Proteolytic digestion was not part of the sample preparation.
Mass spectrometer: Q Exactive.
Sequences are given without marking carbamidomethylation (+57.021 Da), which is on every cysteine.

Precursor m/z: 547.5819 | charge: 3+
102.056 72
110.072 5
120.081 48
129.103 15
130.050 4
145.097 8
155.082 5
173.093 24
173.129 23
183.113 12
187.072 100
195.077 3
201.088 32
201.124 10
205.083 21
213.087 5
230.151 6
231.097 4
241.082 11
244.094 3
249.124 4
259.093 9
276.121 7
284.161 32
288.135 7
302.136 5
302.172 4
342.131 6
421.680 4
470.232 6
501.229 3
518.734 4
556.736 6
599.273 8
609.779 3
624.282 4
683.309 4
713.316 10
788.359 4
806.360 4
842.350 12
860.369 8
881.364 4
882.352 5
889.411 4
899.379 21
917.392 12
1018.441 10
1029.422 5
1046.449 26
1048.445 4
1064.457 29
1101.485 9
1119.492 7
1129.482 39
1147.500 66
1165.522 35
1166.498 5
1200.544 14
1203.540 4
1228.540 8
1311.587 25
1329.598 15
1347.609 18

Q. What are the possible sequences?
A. EETKENEGFTVTAEG
Certainty: 99%
Alternative assignments: nothing close

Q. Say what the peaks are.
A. y2 at 205.083, y3 at 276.121, b2 at 259.093, b7 at 860.369, b8 at 917.392, b9 at 1064.457, b10 at 1165.522, b12(2+) at 683.309, y2-18 at 187.072, b2-18 at 241.082, b3-18 at 342.131, b4-18 at 470.232, b5-18 at 599.273, b6-18 at 713.316, b7-18 at 842.350, b7-18(2+) at 421.680, b8-18 at 899.379, b9-18 at 1046.449, b10-18 at 1147.500, b11-17(2+) at 624.282, b12-18 at 1347.609, a1 at 102.056, a2 at 231.097, internal TA-28 at 145.097, internal TA-18 at 155.082, internal TA at 173.093, internal TV-28 at 173.129, internal TV-18 at 183.113, internal AE at 201.088, internal TV at 201.124, internal TK at 230.151, internal EN at 244.094, internal FT at 249.124, internal TVT-18 at 284.161, internal TAE at 302.136, internal TVT at 302.172, internal KENE at 501.229, imm(F) at 120.081